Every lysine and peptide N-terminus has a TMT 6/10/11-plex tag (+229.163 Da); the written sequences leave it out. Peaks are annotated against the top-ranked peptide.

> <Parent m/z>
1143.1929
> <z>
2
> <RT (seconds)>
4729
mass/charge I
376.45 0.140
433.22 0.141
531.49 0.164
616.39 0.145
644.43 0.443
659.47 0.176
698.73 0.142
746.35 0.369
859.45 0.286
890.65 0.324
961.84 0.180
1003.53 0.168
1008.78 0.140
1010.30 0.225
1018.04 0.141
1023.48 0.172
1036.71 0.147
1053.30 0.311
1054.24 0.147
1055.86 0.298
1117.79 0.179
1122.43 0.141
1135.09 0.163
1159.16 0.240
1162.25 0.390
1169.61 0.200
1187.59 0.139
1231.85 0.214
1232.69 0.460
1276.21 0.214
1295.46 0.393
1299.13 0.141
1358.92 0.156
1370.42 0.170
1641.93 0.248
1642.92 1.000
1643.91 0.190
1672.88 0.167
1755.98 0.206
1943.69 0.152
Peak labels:
ion	m/z
y1	376.45
y2	433.22
y7	890.65
y8	1003.53
y10	1231.85
y14	1641.93
b3	531.49
b4	644.43
b9	1169.61
b8-18	1036.71
a4 or y10^2	616.39
prec-17^2	1135.09
Putative peptide: LSTLPITVDILAETGVGK
Estimated confidence: strong
Mods: only the fixed ones; Calculated monoisotopic mass: 2284.3659 Da; Precursor mass error: +2.3 ppm; Matched intensity: 26%; Backbone bonds with an ion: 8 of 17; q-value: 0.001; Observed mass: 2284.371 Da; Residues the ladder does not order: L1-T3, P5-V8, A12-V16

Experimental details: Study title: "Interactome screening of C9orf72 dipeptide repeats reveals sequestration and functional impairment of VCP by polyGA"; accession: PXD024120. The specimen is from Homo sapiens. The study maps the proximity interactomes of the five C9orf72 dipeptide repeat proteins (polyGA, polyGR, polyPR, polyPA, polyGP; 125 repeats) fused to BioID2 and overexpressed in HEK293T cells, compared with BioID2 alone. Biotinylated proteins were pulled down with streptavidin and quantified in triplicate by TMT multiplexing, and the polyGA–VCP interaction was followed up. Sample details: strain: HEK293T; material: cells; extract: streptavidin pull-down of biotinylated proteins; mixed conditions: BioID2 alone, BioID2-polyGP, -polyGA, -polyPA, -polyGR, -polyPR, pools. Cleaved with trypsin. Peptides were fragmented with CID and the spectra were recorded on Orbitrap Fusion Lumos. MS2 resolution: low (0.5 m/z tolerance).